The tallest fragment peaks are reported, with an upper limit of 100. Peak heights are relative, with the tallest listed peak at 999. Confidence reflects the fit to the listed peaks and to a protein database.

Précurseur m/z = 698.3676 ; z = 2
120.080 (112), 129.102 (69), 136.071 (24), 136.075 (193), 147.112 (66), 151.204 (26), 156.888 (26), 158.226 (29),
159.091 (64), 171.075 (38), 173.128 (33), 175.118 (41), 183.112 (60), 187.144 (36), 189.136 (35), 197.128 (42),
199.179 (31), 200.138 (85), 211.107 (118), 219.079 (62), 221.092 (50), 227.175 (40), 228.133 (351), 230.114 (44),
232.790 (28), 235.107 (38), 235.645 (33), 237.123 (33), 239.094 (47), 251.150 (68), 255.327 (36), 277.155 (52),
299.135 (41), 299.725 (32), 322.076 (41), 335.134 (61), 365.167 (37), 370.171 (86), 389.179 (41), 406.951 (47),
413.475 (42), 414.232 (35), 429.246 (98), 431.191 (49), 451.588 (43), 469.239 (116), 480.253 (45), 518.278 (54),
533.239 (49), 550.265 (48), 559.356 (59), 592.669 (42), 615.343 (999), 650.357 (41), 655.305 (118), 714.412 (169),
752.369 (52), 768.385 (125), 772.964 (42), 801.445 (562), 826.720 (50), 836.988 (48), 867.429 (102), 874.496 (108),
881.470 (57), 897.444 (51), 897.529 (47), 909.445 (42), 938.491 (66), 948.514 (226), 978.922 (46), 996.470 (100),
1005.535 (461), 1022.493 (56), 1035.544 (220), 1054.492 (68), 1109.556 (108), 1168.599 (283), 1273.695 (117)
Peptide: LNYGFSVPNSAVK
Reliability: 99%
Modifications: none | Chemical formula: C64H98N16O19 | Monoisotopic mass: 1394.7194 Da | Bond coverage: 7 of 12 | Protein match: Clumping factor A (clfA, Q932C5) | Location: 259-271 | Taxon: Staphylococcus aureus | Measured neutral mass: 1394.721 Da
What each peak is:
615.343 → y6
801.445 → y8
1005.535 → y10
228.133 → b2
1168.599 → y11
948.514 → y9
136.075 → Y immonium
714.412 → y7
211.107 → b2-NH3
469.239 → int(PNSAV)
120.080 → F immonium
370.171 → int(PNSA)
200.138 → a2
129.102 → y1-H2O
147.112 → y1
335.134 → int(NYG)
221.092 → int(YG)
431.191 → b4-NH3
197.128 → int(VP)
299.135 → int(PNS)
235.107 → int(FS)

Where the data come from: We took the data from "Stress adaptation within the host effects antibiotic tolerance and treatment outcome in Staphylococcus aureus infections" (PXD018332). Organism of origin: Staphylococcus aureus. Conditions of this sample: extract: insoluble protein fraction, trypsin digest. Protein digestion was performed with trypsin. Recorded on Q Exactive.